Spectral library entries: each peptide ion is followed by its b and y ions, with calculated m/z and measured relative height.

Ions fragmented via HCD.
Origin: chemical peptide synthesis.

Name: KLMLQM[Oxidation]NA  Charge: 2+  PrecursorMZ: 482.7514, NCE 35
204.098 ... 0.599 y2
242.186 ... 0.489 b2
307.688 ... 0.599 b5^2+
351.133 ... 0.688 y3
373.227 ... 0.966 b3
381.206 ... 0.473 b6^2+
438.228 ... 0.016 b7^2+
479.192 ... 0.139 y4
486.311 ... 1.000 b4
592.276 ... 0.049 y5
614.369 ... 0.847 b5
761.405 ... 0.230 b6
875.448 ... 0.068 b7

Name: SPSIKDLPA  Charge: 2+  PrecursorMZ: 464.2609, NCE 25
185.092 ... 0.142 b2
187.108 ... 1.000 y2
272.124 ... 0.049 b3
272.160 ... 0.020 y5^2+
300.192 ... 0.024 y3
385.208 ... 0.029 b4
419.737 ... 0.111 b8^2+
420.745 ... 0.305 y8^2+
543.314 ... 0.067 y5
656.398 ... 0.091 y6
741.414 ... 0.593 b7
743.430 ... 0.218 y7
840.483 ... 0.024 y8

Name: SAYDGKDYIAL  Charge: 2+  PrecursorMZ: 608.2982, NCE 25
132.102 ... 0.461 y1
159.076 ... 0.311 b2
203.139 ... 1.000 y2
316.223 ... 0.022 y3
322.140 ... 0.097 b3
437.167 ... 0.066 b4
450.690 ... 0.045 b8^2+
494.188 ... 0.055 b5
507.232 ... 0.091 b9^2+
529.264 ... 0.214 y9^2+
542.751 ... 0.088 b10^2+
622.283 ... 0.054 b6
722.408 ... 0.017 y6
737.310 ... 0.075 b7
779.430 ... 0.178 y7
894.457 ... 0.340 y8
900.373 ... 0.587 b8
1013.457 ... 0.769 b9
1057.520 ... 0.317 y9
1084.495 ... 0.305 b10

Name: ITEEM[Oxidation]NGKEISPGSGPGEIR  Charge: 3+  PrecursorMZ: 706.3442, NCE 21
215.139 ... 0.077 b2
286.164 ... 0.017 y5^2+
288.203 ... 0.031 y2
314.674 ... 0.006 y6^2+
344.182 ... 0.008 b3
358.190 ... 0.004 y7^2+
435.227 ... 1.000 y9^2+
460.213 ... 0.007 b8^2+
473.224 ... 0.019 b4
478.743 ... 0.294 y10^2+
524.734 ... 0.112 b9^2+
535.285 ... 0.010 y11^2+
571.320 ... 0.066 y5
581.276 ... 0.120 b10^2+
599.807 ... 0.003 y12^2+
620.260 ... 0.016 b5
624.792 ... 0.290 b11^2+
628.341 ... 0.073 y6
663.854 ... 0.003 y13^2+
673.319 ... 0.045 b12^2+
692.365 ... 0.019 y14^2+
701.830 ... 0.035 b13^2+
715.373 ... 0.048 y7
734.303 ... 0.015 b6
745.346 ... 0.037 b14^2+
749.386 ... 0.029 y15^2+
772.395 ... 0.074 y8
773.856 ... 0.024 b15^2+
791.324 ... 0.004 b7
822.904 ... 0.040 y16^2+
869.448 ... 0.369 y9
887.425 ... 0.051 y17^2+
915.415 ... 0.008 b18^2+
919.419 ... 0.008 b8
951.947 ... 0.105 y18^2+
956.480 ... 0.137 y10
1002.471 ... 0.052 y19^2+
1048.462 ... 0.056 b9
1069.564 ... 0.005 y11
1161.546 ... 0.071 b10
1248.578 ... 0.176 b11

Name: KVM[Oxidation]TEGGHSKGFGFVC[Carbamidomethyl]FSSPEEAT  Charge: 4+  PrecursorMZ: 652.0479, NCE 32
120.066 ... 1.000 y1
191.103 ... 0.385 y2
228.171 ... 0.069 b2
320.145 ... 0.031 y3
375.206 ... 0.054 b3
428.703 ... 0.069 b8^2+
444.884 ... 0.016 b13^3+
472.219 ... 0.020 b9^2+
476.254 ... 0.024 b4
493.906 ... 0.075 b14^3+
526.929 ... 0.082 b15^3+
536.266 ... 0.065 b10^2+
546.241 ... 0.115 y5
564.777 ... 0.048 b11^2+
580.273 ... 0.192 b16^3+
605.296 ... 0.081 b5
629.296 ... 0.091 b17^3+
629.617 ... 0.097 y17^3+
633.273 ... 0.023 y6
638.311 ... 0.098 b12^2+
658.306 ... 0.087 b18^3+
662.318 ... 0.036 b6
666.822 ... 0.104 b13^2+
687.317 ... 0.041 b19^3+
719.339 ... 0.076 b7
740.356 ... 0.731 b14^2+
762.682 ... 0.076 b21^3+
789.890 ... 0.562 b15^2+
805.696 ... 0.032 b22^3+
856.398 ... 0.116 b8
869.906 ... 0.331 b16^2+
943.430 ... 0.131 b9
943.440 ... 0.131 b17^2+
986.956 ... 0.080 b18^2+
1030.472 ... 0.178 b19^2+

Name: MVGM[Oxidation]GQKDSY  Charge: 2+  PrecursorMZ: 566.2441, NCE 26
182.081 ... 0.168 y1
231.116 ... 0.391 b2
269.113 ... 0.103 y2
288.138 ... 0.089 b3
384.140 ... 0.014 y3
422.679 ... 0.019 y7^2+
432.191 ... 0.040 b8^2+
435.173 ... 0.071 b4
451.190 ... 0.117 y8^2+
475.707 ... 0.129 b9^2+
500.724 ... 0.135 y9^2+
512.235 ... 0.097 y4
620.253 ... 0.036 b6
640.294 ... 0.022 y5
697.315 ... 0.202 y6
748.348 ... 0.022 b7
844.351 ... 0.068 y7
863.375 ... 0.096 b8
901.372 ... 1.000 y8
950.407 ... 0.141 b9
1000.440 ... 0.115 y9

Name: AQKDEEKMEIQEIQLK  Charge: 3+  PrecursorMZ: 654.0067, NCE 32
147.113 ... 0.361 y1
200.103 ... 0.671 b2
260.197 ... 0.432 y2
328.198 ... 0.024 b3
379.724 ... 0.017 y6^2+
388.255 ... 0.289 y3
415.206 ... 0.033 b7^2+
436.266 ... 0.036 y7^2+
443.225 ... 0.158 b4
480.726 ... 0.096 b8^2+
501.340 ... 0.338 y4
545.248 ... 0.207 b9^2+
572.267 ... 0.092 b5
601.790 ... 0.123 b10^2+
630.382 ... 0.419 y5
665.819 ... 0.074 b11^2+
694.876 ... 0.096 y11^2+
701.310 ... 0.183 b6
730.340 ... 0.227 b12^2+
758.441 ... 0.648 y6
786.882 ... 0.076 b13^2+
816.911 ... 0.590 y13^2+
829.405 ... 0.121 b7
850.912 ... 0.066 b14^2+
871.525 ... 0.455 y7
880.959 ... 1.000 y14^2+
960.445 ... 0.054 b8
1000.567 ... 0.328 y8
1089.488 ... 0.096 b9
1131.608 ... 0.301 y9
1202.572 ... 0.044 b10
1259.703 ... 0.053 y10
1330.631 ... 0.023 b11
1388.745 ... 0.019 y11

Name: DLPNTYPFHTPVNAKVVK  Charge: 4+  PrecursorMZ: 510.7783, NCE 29
147.113 ... 0.260 y1
173.128 ... 0.055 y3^2+
229.118 ... 0.463 b2
246.181 ... 0.101 y2
272.694 ... 0.018 y5^2+
345.250 ... 0.086 y3
364.889 ... 0.062 y10^3+
427.777 ... 0.291 y8^2+
446.263 ... 0.097 y12^3+
473.345 ... 0.036 y4
478.300 ... 0.276 y9^2+
500.617 ... 0.073 y13^3+
534.300 ... 0.076 y14^3+
544.382 ... 0.028 y5
546.830 ... 0.174 y10^2+
572.314 ... 0.090 y15^3+
604.665 ... 1.000 y16^3+
620.364 ... 0.051 y11^2+
658.425 ... 0.086 y6
668.890 ... 0.556 y12^2+
750.422 ... 0.243 y13^2+
800.946 ... 0.199 y14^2+
854.546 ... 0.468 y8
857.967 ... 0.208 y15^2+
955.594 ... 0.077 y9

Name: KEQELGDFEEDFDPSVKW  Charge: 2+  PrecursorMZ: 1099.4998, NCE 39
205.097 ... 0.084 y1
258.145 ... 0.179 b2
333.192 ... 1.000 y2
386.203 ... 0.152 b3
432.261 ... 0.083 y3
515.246 ... 0.137 b4
519.293 ... 0.061 y4
616.345 ... 0.527 y5
628.330 ... 0.153 b5
685.352 ... 0.070 b6
731.372 ... 0.030 y6
800.378 ... 0.247 b7
947.447 ... 0.084 b8
1076.490 ... 0.083 b9
1205.532 ... 0.035 b10
1320.559 ... 0.066 b11

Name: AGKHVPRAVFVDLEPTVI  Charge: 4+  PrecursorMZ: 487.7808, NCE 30
132.102 ... 0.441 y1
231.170 ... 0.106 y2
247.148 ... 0.009 b5^2+
257.161 ... 0.022 b3
355.210 ... 0.011 b10^3+
394.220 ... 0.030 b4
426.575 ... 0.057 b12^3+
429.271 ... 0.072 y4
458.777 ... 0.117 b9^2+
493.288 ... 0.106 b5
507.284 ... 0.014 b14^3+
532.312 ... 0.347 b10^2+
558.313 ... 0.019 y5
573.318 ... 0.022 b16^3+
581.846 ... 0.125 b11^2+
590.341 ... 0.010 b6
639.359 ... 0.822 b12^2+
695.901 ... 0.510 b13^2+
760.423 ... 1.000 b14^2+
786.424 ... 0.024 y7
808.949 ... 0.016 b15^2+
859.473 ... 0.052 b16^2+
916.548 ... 0.014 b9
1063.616 ... 0.014 b10
1162.684 ... 0.023 b11
1277.711 ... 0.037 b12
1390.795 ... 0.018 b13
1519.838 ... 0.034 b14

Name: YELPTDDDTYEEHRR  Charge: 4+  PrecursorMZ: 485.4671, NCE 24
175.119 ... 0.028 y1
234.643 ... 0.037 y3^2+
293.113 ... 0.529 b2
297.147 ... 0.014 y6^3+
299.164 ... 0.056 y4^2+
330.830 ... 0.041 y7^3+
363.686 ... 0.098 y5^2+
369.172 ... 0.033 y8^3+
406.197 ... 0.347 b3
407.515 ... 0.053 y9^3+
445.217 ... 0.520 y6^2+
445.857 ... 0.049 y10^3+
468.279 ... 0.017 y3
495.741 ... 0.801 y7^2+
503.250 ... 0.092 b4
511.890 ... 0.220 y12^3+
549.585 ... 0.078 y13^3+
553.255 ... 0.706 y8^2+
604.298 ... 0.052 b5
610.768 ... 1.000 y9^2+
668.282 ... 0.756 y10^2+
718.805 ... 0.092 y11^2+
719.325 ... 0.107 b6
767.332 ... 0.045 y12^2+
834.352 ... 0.021 b7
949.379 ... 0.025 b8

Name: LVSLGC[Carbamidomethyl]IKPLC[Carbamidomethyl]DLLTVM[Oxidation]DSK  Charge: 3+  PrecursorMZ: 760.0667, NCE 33
147.113 ... 0.076 y1
213.160 ... 1.000 b2
234.145 ... 0.357 y2
298.141 ... 0.016 y5^2+
300.192 ... 0.414 b3
349.172 ... 0.171 y3
405.207 ... 0.024 y7^2+
496.207 ... 0.321 y4
595.276 ... 0.207 y5
599.278 ... 0.063 y10^2+
630.328 ... 0.045 b6
678.854 ... 0.033 b12^2+
696.323 ... 0.482 y6
704.347 ... 0.083 y12^2+
743.412 ... 0.026 b7
768.394 ... 0.168 y13^2+
809.407 ... 0.309 y7
824.936 ... 0.032 y14^2+
904.951 ... 0.081 y15^2+
922.491 ... 0.096 y8
933.462 ... 0.359 y16^2+
990.004 ... 0.119 y17^2+
1033.520 ... 0.498 y18^2+
1037.518 ... 0.061 y9
1083.054 ... 0.062 y19^2+
1197.549 ... 0.048 y10
1356.701 ... 0.029 b12
1407.686 ... 0.433 y12
1535.781 ... 0.061 y13

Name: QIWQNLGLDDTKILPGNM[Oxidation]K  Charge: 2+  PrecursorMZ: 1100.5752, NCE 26
242.150 ... 0.064 b2
294.148 ... 0.038 y2
428.229 ... 0.069 b3
465.213 ... 0.020 y4
556.288 ... 0.058 b4
562.265 ... 1.000 y5
670.331 ... 0.044 b5
675.349 ... 0.238 y6
783.415 ... 0.090 b6
788.433 ... 0.042 y7
822.935 ... 0.014 y15^2+
916.528 ... 0.019 y8
953.520 ... 0.045 b8
980.004 ... 0.163 y17^2+
1017.576 ... 0.136 y9
1132.603 ... 0.063 y10
1183.574 ... 0.058 b10
1247.630 ... 0.072 y11
1417.736 ... 0.102 y13
1638.885 ... 0.094 b14

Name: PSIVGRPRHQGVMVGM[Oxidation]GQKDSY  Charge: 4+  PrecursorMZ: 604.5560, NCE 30
182.081 ... 0.505 y1
185.092 ... 0.071 b2
269.113 ... 0.136 y2
298.176 ... 0.014 b3
349.161 ... 0.026 y6^2+
384.140 ... 0.016 y3
395.892 ... 0.048 b11^3+
422.679 ... 0.080 y7^2+
428.914 ... 0.289 b12^3+
432.264 ... 0.008 b8^2+
451.190 ... 0.050 y8^2+
472.594 ... 0.348 b13^3+
500.724 ... 0.046 y9^2+
505.617 ... 0.098 b14^3+
512.235 ... 0.205 y4
524.624 ... 0.277 b15^3+
573.636 ... 0.086 b16^3+
592.643 ... 0.023 b17^3+
593.334 ... 0.094 b11^2+
610.367 ... 0.012 b6
640.294 ... 0.056 y5
642.868 ... 0.454 b12^2+
678.028 ... 0.015 b19^3+
697.315 ... 0.453 y6
708.388 ... 1.000 b13^2+
716.370 ... 0.254 b20^3+
745.381 ... 0.398 b21^3+
757.922 ... 0.346 b14^2+
773.388 ... 0.077 y21^3+
786.433 ... 0.809 b15^2+
844.351 ... 0.067 y7
859.951 ... 0.066 b16^2+
888.461 ... 0.034 b17^2+
901.372 ... 0.198 y8
952.491 ... 0.051 b18^2+
1000.440 ... 0.034 y9